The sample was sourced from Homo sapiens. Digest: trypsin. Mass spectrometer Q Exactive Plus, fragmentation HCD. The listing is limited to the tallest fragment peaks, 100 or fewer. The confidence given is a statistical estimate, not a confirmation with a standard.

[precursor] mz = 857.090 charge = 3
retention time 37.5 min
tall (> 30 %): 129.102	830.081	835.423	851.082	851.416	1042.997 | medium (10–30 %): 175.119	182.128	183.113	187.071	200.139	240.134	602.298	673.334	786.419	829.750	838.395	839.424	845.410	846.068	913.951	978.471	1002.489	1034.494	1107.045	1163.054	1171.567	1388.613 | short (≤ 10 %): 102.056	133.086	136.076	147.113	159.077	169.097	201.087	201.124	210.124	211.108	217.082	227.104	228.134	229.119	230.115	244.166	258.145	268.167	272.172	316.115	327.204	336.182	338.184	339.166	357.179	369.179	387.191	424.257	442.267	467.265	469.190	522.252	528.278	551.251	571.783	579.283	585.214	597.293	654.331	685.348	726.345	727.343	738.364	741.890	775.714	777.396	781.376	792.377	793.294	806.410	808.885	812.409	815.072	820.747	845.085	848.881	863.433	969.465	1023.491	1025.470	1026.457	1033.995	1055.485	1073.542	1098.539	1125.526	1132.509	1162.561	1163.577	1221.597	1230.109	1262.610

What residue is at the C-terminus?
The residue is arginine (R).

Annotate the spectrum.
| m/z | ion |
|---|---|
| 851.416 | parent-NH3^3 |
| 851.082 | parent-H2O^3 |
| 1042.997 | y17^2 |
| 978.471 | y16^2 |
| 175.119 | y1 |
| 1107.045 | y18^2 |
| 913.951 | y15^2 |
| 1171.567 | y19^2 |
| 200.139 | a2 |
| 240.134 | internal EK-H2O |
| 1034.494 | y17-NH3^2 |
| 1163.054 | y19-NH3^2 |
| 336.182 | y5^2 |
| 339.166 | b3-H2O |
| 228.134 | b2 |
| 863.433 | y14^2 |
| 210.124 | b2-H2O |
| 741.890 | y12^2 |
| 969.465 | y16-H2O^2 |
| 102.056 | immonium E |
| 1033.995 | y17-H2O^2 |
| 738.364 | y18^3 |
| 201.124 | internal VE-CO |
| 597.293 | b5-NH3 |
| 357.179 | b3 |
| 258.145 | internal EK |
| 1025.470 | y8-H2O |
| 654.331 | y5-NH3 |
| 806.410 | y13^2 |
| 467.265 | b4-H2O |
| 387.191 | internal EKE |
| 1125.526 | y9-NH3 |
| 571.783 | y9^2 |
| 211.108 | b2-NH3 |
| 781.376 | y19^3 |
| 685.348 | y11^2 |
| 1098.539 | y18-NH3^2 |
| 1026.457 | y8-NH3 |
| 812.409 | b14-NH3^2 |
| 229.119 | internal VE |
| 327.204 | internal QVV |
| 369.179 | internal EKE-H2O |
| 227.104 | internal EP |
| 522.252 | y8^2 |
| 1162.561 | y19-H2O^2 |

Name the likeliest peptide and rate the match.
QVEKEETNEIQVVNEEPQRDR, probability 99%